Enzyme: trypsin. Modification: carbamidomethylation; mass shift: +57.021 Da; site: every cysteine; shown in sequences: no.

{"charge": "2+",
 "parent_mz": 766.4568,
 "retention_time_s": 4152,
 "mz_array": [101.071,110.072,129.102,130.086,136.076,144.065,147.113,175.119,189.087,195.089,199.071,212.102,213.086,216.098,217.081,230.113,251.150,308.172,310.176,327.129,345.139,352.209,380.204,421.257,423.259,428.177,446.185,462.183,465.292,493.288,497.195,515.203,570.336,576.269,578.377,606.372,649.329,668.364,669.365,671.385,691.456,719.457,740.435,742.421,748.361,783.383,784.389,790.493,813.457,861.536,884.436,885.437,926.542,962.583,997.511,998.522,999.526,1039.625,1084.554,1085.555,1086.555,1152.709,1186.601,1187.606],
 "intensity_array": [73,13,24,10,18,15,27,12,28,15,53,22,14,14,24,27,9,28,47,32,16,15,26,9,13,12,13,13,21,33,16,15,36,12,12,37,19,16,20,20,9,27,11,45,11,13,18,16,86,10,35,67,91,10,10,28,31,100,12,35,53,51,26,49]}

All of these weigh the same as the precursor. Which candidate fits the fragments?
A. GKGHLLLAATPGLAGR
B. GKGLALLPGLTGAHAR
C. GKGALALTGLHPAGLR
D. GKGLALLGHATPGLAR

GKGHLLLAATPGLAGR, candidate A.

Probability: 0.99
Assigned peaks: 175.119 -> y1 +R | 570.336 -> y6 | 671.385 -> y7 +T | 742.421 -> y8 +A | 813.457 -> y9 +A | 926.542 -> y10 +L | 1039.625 -> y11 +L | 1152.709 -> y12 +L | 380.204 -> b4 | 493.288 -> b5 +L | 606.372 -> b6 +L | 719.457 -> b7 +L | 790.493 -> b8 +A | 861.536 -> b9 +A | 962.583 -> b10 +T | 352.209 -> a4 | 465.292 -> a5 | 578.377 -> a6 | 308.172 -> internal GHL | 421.257 -> internal GHLL | 110.072 -> immonium H
Probably mixed in: DTQTSITDSSAIYK/2 at m/z 765.37, with 147.113 -> y1 | 217.081 -> b2 | 310.176 -> y2 | 345.139 -> b3 | 423.259 -> y3 | 446.185 -> b4 | 668.364 -> y6 | 783.383 -> y7 | 884.436 -> y8 | 1084.554 -> y10